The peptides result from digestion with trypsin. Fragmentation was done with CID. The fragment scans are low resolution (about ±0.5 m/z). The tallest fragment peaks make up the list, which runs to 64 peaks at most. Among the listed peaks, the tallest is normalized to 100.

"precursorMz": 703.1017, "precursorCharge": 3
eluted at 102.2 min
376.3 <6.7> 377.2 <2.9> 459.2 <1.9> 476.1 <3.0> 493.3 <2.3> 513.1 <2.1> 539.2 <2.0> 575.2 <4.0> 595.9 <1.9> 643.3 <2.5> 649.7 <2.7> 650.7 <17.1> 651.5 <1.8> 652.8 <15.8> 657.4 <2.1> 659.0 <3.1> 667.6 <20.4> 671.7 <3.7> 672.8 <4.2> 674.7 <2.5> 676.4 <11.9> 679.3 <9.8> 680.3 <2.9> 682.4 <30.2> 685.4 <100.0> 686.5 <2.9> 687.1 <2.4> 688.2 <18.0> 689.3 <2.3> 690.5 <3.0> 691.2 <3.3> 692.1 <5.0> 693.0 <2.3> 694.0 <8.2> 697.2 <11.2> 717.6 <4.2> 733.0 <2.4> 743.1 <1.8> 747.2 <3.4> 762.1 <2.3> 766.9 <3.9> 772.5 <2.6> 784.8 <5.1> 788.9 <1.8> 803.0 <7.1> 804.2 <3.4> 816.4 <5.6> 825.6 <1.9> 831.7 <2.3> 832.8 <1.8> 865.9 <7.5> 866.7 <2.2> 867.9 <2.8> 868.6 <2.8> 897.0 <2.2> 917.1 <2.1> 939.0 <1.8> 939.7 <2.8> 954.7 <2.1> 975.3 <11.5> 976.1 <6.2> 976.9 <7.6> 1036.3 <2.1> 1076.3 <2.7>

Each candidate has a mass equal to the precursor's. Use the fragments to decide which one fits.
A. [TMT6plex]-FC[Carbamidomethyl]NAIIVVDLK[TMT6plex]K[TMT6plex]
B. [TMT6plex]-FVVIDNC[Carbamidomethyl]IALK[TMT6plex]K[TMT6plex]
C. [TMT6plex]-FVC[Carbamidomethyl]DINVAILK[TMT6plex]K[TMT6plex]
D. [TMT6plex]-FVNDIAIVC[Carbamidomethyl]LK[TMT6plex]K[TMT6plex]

Option: B; peptide: [TMT6plex]-FVVIDNC[Carbamidomethyl]IALK[TMT6plex]K[TMT6plex].

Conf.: secure, 99%
Fragment matches:
476.1	b2
575.2	b3
652.8	y7++
679.3	b10-H2O++ or b10-NH3++
688.2	b4
689.3	b4 M+1
697.2	precursor-H2O+++
766.9	y9++
816.4	y10++
865.9	y11++